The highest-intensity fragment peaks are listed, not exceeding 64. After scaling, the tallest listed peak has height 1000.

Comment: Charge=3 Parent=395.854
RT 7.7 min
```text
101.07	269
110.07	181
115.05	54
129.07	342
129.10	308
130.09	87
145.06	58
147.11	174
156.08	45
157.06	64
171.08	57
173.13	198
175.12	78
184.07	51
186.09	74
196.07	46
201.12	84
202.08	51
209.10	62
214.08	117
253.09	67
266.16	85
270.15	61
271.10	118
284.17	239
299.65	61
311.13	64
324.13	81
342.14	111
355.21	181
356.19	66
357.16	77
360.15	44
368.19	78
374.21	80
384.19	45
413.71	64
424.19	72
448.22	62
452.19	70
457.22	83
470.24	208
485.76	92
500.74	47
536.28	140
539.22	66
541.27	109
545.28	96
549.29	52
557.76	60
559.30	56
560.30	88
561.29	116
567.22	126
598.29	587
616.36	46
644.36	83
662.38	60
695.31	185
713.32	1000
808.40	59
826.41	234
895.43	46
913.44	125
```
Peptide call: AGGSSLDGADAHK
Est. probability: 0.99
PTMs: none
Intensity explained: 73%
Backbone bonds with an ion: 12 of 12
Observed mass: 1184.540 Da
Fragment annotation:
m/z 147.11: y1
m/z 284.17: y2
m/z 355.21: y3
m/z 470.24: y4
m/z 541.27: y5
m/z 598.29: y6
m/z 299.65: y6++
m/z 713.32: y7
m/z 357.16: y7++
m/z 826.41: y8
m/z 413.71: y8++
m/z 913.44: y9
m/z 457.22: y9++
m/z 500.74: y10++
m/z 557.76: y12++
m/z 129.07: b2
m/z 186.09: b3
m/z 360.15: b5
m/z 129.10: y1-H2O
m/z 130.09: y1-NH3
m/z 266.16: y2-H2O
m/z 695.31: y7-H2O
m/z 808.40: y8-H2O
m/z 895.43: y9-H2O
m/z 448.22: y9-H2O++
m/z 342.14: b5-H2O
m/z 101.07: a2
m/z 115.05: internal GG
m/z 145.06: internal GS
m/z 173.13: internal SL-CO
m/z 184.07: internal GGS-H2O
m/z 201.12: internal SL
m/z 202.08: internal GGS
m/z 209.10: internal AH
m/z 324.13: internal DAH
m/z 110.07: immonium H

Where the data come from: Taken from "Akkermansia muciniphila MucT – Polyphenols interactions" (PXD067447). This one is from Akkermansia muciniphila ATCC BAA-835. Experimental condition: strain: MucT (ATCC BAA-835); material: cells; medium: basal medium; treatment: vehicle control; time: 21 h. Proteins were proteolysed with trypsin. Mass spectrometer Orbitrap Exploris 480, fragmentation HCD.